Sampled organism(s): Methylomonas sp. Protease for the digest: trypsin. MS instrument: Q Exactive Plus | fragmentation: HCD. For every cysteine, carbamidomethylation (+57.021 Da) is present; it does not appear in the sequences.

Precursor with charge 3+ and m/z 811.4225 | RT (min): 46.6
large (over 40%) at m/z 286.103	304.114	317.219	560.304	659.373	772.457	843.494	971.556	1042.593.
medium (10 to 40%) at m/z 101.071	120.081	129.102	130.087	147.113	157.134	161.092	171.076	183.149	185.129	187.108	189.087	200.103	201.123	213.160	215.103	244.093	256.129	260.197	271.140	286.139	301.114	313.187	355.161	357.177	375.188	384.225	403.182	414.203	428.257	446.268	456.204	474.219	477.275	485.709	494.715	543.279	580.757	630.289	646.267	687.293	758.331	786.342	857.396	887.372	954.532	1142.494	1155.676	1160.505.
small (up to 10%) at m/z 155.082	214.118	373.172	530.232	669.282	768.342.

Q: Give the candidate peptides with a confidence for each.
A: TSDVAGDGTTTATVLAQAIVNEGLK
Conf.: confident

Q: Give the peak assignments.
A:
Imm-Q: 101.071
y1-H2O: 129.102
y1-NH3: 130.087
y1: 147.113
internal-LA-CO: 157.134
a2: 161.092
b2-H2O: 171.076
internal-LA: 185.129
internal-DV-CO: 187.108
b2: 189.087
internal-AQ: 200.103
internal-TV: 201.123
internal-VL: 213.160
internal-VN: 214.118
internal-DV: 215.103
internal-NE: 244.093
y2: 260.197
internal-AQA: 271.140
b3-H2O: 286.103
internal-DVA: 286.139
internal-NEG: 301.114
b3: 304.114
internal-LAQ: 313.187
y3: 317.219
internal-SDVA: 373.172
a4: 375.188
internal-LAQA: 384.225
b4: 403.182
b5-H2O: 456.204
b5: 474.219
y9-H2O^2+: 477.275
y5-NH3: 543.279
y5: 560.304
b7: 646.267
y6: 659.373
y7: 772.457
y8: 843.494
b10-H2O: 887.372
y9-NH3: 954.532
y9: 971.556
y10: 1042.593
y11: 1155.676
b13-H2O: 1160.505